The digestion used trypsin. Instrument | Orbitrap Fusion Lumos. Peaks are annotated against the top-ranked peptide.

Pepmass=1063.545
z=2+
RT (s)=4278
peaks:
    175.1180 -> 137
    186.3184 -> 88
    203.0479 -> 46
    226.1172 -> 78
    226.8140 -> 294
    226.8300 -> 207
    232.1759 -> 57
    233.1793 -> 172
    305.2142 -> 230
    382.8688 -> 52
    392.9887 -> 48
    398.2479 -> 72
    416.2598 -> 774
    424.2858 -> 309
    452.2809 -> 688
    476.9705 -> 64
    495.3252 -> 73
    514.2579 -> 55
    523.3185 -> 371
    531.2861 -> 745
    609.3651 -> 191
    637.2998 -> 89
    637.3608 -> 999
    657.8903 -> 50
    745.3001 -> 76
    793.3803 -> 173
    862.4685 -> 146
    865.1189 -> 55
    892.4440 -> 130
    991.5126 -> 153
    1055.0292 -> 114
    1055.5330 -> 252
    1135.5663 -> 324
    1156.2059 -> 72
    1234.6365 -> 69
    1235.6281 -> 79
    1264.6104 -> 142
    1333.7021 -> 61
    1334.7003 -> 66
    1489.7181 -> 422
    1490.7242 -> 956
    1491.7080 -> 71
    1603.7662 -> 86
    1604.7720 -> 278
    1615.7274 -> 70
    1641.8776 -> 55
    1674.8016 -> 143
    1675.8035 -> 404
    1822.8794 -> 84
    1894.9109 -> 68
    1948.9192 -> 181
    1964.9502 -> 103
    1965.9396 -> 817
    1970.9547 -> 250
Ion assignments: 175.1180 [y1 +R], 416.2598 [y3 +QI], 531.2861 [y4 +D], 793.3803 [y6 +FD], 892.4440 [y7 +V], 1264.6104 [y11], 1489.7181 [y13 +PQ], 1603.7662 [y14 +N], 1674.8016 [y15 +A], 452.2809 [b1 +[TMTpro]-F], 523.3185 [b2 +A], 637.3608 [b3 +N], 862.4685 [b5 +PQ], 991.5126 [b6 +E], 1135.5663 [b8 +GS], 1234.6365 [b9 +V], 1333.7021 [b10 +V], 398.2479 [y3-H2O], 514.2579 [y4-NH3], 424.2858 [a1], 495.3252 [a2], 609.3651 [a3], 1055.0292 [precursor-NH3^2], 226.1172 [int(PQ)], 305.2142 [cleaved tag], 1055.5330 [precursor-NH3^2 M+1], 1334.7003 [b10 M+1]
Plausible peptides:
1) [TMTpro]-FANPQEGSVVFDDQIR | 99%
Mods: a TMTpro tag on the N-terminus | Elemental formula: C88[13C]7H145N23[15N]2O30 | Explained intensity: 59% | Precursor neutral mass: 2125.075 Da | Stretches of unproven order: P4-Q5, G7-S8, F11-D12, Q14-I15